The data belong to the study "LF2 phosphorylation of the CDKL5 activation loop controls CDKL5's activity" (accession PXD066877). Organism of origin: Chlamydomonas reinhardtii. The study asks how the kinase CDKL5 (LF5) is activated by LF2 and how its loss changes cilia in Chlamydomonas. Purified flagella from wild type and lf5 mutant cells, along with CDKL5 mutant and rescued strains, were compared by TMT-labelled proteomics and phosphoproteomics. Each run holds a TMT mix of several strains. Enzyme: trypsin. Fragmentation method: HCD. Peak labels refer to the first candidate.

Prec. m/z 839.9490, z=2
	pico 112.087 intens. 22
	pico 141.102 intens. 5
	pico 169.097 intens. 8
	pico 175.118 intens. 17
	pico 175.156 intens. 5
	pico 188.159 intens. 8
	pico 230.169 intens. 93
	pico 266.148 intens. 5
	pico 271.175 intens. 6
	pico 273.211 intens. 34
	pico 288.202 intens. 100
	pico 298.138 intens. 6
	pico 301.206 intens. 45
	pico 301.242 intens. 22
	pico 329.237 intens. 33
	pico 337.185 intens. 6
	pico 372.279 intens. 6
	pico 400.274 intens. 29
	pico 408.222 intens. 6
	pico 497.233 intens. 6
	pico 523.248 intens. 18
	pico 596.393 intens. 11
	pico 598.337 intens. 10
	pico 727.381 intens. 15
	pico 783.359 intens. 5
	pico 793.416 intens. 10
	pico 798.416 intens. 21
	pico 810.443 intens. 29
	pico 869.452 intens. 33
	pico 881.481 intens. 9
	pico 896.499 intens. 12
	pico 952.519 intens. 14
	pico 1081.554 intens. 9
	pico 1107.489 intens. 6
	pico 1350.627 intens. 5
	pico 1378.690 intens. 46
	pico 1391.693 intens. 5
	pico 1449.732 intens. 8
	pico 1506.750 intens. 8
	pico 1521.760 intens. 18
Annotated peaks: 175.12 = y1 +R; 288.20 = y2 +L; 810.44 = y8; 881.48 = y9 +A; 952.52 = y10 +A; 1081.55 = y11 +E; 1378.69 = y14 +PAE; 301.21 = b1 +[+229.1629]-A; 598.34 = b4 +PAE; 727.38 = b5 +E; 798.42 = b6 +A; 869.45 = b7 +A; 1391.69 = b13; 271.18 = y2-NH3; 793.42 = y8-NH3; 273.21 = a1; 141.10 = internal-PA-CO; 169.10 = internal-PA; 266.15 = internal-APP; 298.14 = internal-PAE; 337.19 = internal-AAPP; 408.22 = internal-PPAAA; 523.25 = internal-PPAAAD; 112.09 = immonium R-NH3; 230.17 = intact tag
Best match: [+229.1629]-APAEEAAPPAAADLR (prob. 99%)
Modifications: a TMT 6/10/11-plex tag on the N-terminus | Calculated monoisotopic mass: 1677.8889 Da | Error: -3.2 ppm | Matched intensity: 76% | Bonds covered: 7 of 14 | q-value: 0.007 | Protein's organism: Chlamydomonas reinhardtii | Neutral mass: 1677.883 Da | Specificity: one end was not made by the enzyme